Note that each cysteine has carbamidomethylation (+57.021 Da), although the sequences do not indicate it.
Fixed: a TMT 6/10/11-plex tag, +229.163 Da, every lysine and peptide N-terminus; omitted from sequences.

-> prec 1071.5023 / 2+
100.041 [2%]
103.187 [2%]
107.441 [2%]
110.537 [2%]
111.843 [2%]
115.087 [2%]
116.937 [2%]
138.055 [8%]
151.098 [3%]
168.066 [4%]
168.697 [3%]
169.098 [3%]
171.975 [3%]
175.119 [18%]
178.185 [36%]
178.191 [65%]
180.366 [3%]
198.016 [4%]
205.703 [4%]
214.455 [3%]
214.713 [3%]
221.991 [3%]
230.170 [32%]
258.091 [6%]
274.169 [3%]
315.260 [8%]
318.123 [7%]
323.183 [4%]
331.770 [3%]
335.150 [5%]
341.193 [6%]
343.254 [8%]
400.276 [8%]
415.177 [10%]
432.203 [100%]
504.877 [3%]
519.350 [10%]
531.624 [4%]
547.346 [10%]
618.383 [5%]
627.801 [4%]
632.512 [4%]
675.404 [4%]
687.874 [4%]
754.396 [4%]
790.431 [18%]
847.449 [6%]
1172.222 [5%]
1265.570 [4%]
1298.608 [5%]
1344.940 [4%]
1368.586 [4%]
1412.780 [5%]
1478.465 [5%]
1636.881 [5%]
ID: LGFAGDGYQCSPIDPCR (confident)
Mods: only the fixed ones
Molecular formula: C89[13C]4H141N24[15N]O29S2
Calculated monoisotopic mass: 2140.9873 Da
Precursor mass error: +1.3 ppm
Intensity explained: 53%
Cleavages seen: 11 of 16
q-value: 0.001
From protein: Stabilin-1 (STAB1, Q9NY15)
Marked peaks:
100.041 [2%] ?
103.187 [2%] ?
107.441 [2%] ?
110.537 [2%] ?
111.843 [2%] ?
115.087 [2%] ?
116.937 [2%] ?
138.055 [8%] ?
151.098 [3%] ?
168.066 [4%] ?
168.697 [3%] ?
169.098 [3%] ?
171.975 [3%] ?
175.119 [18%] y1+
178.185 [36%] ?
178.191 [65%] ?
180.366 [3%] ?
198.016 [4%] ?
205.703 [4%] ?
214.455 [3%] ?
214.713 [3%] ?
221.991 [3%] ?
230.170 [32%] intact tag
258.091 [6%] PC internal
274.169 [3%] ?
315.260 [8%] a1+
318.123 [7%] y2-NH3+
323.183 [4%] ?
331.770 [3%] ?
335.150 [5%] y2+
341.193 [6%] ?
343.254 [8%] b1+
400.276 [8%] b2+
415.177 [10%] y3-NH3+
432.203 [100%] y3+
504.877 [3%] ?
519.350 [10%] a3+
531.624 [4%] ?
547.346 [10%] b3+
618.383 [5%] b4+
627.801 [4%] ?
632.512 [4%] ?
675.404 [4%] b5+
687.874 [4%] ?
754.396 [4%] ?
790.431 [18%] b6+
847.449 [6%] b7+
1172.222 [5%] ?
1265.570 [4%] ?
1298.608 [5%] b10+
1344.940 [4%] ?
1368.586 [4%] ?
1412.780 [5%] ?
1478.465 [5%] ?
1636.881 [5%] ?

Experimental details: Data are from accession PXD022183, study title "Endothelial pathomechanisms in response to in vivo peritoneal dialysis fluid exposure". The origin of the sample is Homo sapiens. Protease used: trypsin. The instrument in this experiment was Q Exactive; ions were fragmented by HCD.